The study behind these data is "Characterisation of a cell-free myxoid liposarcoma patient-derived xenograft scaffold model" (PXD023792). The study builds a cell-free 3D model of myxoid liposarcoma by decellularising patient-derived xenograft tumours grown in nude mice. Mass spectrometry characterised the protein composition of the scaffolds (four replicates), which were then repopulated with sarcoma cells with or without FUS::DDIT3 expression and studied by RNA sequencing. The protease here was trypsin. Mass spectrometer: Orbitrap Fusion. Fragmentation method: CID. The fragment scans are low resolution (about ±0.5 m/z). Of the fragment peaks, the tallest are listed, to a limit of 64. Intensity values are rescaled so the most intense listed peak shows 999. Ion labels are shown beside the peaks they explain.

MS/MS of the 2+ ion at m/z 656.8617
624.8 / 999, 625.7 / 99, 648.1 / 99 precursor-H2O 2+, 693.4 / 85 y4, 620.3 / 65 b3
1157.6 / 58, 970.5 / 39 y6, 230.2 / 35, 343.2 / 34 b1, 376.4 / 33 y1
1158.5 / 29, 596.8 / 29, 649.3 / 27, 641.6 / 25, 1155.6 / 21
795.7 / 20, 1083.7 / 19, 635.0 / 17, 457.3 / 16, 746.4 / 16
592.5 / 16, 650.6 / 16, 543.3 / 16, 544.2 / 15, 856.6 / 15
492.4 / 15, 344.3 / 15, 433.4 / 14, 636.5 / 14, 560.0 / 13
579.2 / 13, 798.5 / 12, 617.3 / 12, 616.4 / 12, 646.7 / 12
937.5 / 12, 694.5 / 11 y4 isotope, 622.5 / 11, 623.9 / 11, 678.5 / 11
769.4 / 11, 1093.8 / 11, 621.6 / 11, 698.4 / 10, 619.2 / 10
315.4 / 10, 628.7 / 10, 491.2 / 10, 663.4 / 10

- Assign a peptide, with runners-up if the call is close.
  1. (tmt)-LC(mmts)QPYGK(tmt), 99%

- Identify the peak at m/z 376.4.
  m/z 376.4 is labelled y1, which refers to the last residue (K), charge 1+.

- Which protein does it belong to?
  RNA-binding motif, single-stranded-interacting protein 1 (RBMS1, P29558), residues 81 to 87; it is shared, with other genes numbering 2.